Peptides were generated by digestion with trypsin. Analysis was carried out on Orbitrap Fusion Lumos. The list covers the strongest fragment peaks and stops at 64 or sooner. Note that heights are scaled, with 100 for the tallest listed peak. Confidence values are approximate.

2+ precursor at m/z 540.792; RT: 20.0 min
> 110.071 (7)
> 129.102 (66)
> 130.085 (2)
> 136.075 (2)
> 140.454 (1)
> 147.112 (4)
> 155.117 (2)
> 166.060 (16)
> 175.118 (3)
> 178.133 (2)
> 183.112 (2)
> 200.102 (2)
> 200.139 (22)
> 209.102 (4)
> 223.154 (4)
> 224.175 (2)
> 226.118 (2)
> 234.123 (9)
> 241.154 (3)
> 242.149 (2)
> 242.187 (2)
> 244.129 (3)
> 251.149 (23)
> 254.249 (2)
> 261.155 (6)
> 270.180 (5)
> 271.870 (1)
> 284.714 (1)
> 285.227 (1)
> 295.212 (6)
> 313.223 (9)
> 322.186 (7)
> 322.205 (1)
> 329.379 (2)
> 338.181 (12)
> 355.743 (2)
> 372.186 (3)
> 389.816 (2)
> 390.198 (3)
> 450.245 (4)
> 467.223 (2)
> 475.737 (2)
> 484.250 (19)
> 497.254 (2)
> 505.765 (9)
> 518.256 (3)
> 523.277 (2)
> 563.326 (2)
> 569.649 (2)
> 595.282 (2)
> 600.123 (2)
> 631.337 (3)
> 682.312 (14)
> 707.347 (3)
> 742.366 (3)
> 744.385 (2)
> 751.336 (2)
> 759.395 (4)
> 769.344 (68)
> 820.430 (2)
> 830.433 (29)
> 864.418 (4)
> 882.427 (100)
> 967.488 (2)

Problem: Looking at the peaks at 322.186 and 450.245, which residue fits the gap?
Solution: Measured gap 128.059 versus residue mass 128.059: a match to glutamine (Q).

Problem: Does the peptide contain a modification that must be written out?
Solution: No modification to report.

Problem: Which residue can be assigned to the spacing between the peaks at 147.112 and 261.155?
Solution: They sit 114.043 apart, and that matches asparagine (N) (residue mass 114.043).

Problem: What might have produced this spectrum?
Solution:
1. IHAQIQENK - 0.99

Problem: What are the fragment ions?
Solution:
  110.071 immonium H
  129.102 y_1-H2O
  130.085 y_1-NH3
  147.112 y_1
  223.154 a_2
  244.129 y_2-NH3
  251.149 b_2
  261.155 y_2
  322.186 b_3
  372.186 y_3-H2O
  390.198 y_3
  450.245 b_4
  475.737 y_8-NH3^2
  484.250 y_8^2
  518.256 y_4
  563.326 b_5
  631.337 y_5
  742.366 y_6-NH3
  759.395 y_6
  820.430 b_7
  830.433 y_7
  967.488 y_8
Probable co-eluting peptide: AKLSSQEYR (2+), giving y_1 175.118, b_2 200.139, b_3 313.223, y_2 338.181, y_3 467.223, y_4 595.282, y_5 682.312, b_7 744.385, y_6 769.344, y_7 882.427